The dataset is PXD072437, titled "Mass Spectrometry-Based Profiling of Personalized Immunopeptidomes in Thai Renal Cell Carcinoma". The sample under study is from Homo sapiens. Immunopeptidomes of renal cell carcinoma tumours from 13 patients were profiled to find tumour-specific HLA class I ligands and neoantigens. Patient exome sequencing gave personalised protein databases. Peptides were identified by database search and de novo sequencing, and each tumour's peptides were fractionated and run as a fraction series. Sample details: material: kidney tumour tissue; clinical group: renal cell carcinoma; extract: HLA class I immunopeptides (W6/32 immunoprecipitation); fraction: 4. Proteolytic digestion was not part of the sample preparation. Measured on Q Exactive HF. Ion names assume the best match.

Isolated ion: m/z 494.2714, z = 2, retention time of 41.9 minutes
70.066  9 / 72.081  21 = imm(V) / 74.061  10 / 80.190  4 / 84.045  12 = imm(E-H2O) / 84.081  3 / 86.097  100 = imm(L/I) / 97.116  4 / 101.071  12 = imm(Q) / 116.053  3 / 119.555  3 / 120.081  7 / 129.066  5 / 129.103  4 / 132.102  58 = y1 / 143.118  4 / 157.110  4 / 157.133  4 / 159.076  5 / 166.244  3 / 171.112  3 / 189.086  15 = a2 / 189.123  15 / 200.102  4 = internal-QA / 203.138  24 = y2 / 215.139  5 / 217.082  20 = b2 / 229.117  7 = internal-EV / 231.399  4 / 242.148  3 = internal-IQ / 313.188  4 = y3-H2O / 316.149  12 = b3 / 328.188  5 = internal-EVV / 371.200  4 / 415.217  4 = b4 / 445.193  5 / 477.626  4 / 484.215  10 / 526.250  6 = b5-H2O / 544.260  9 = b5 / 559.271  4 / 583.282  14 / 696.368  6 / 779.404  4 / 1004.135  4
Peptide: SEVVEIQAL
Confidence: 99%
Other contenders: none found
Modified residues: none; Molecular formula: C43H74N10O16; Cleavages seen: 6 of 8; Protein match: HSPB1-associated protein 1 (HSPBAP1, Q96EW2); Position in protein: 339-347; Measured neutral mass: 986.528 Da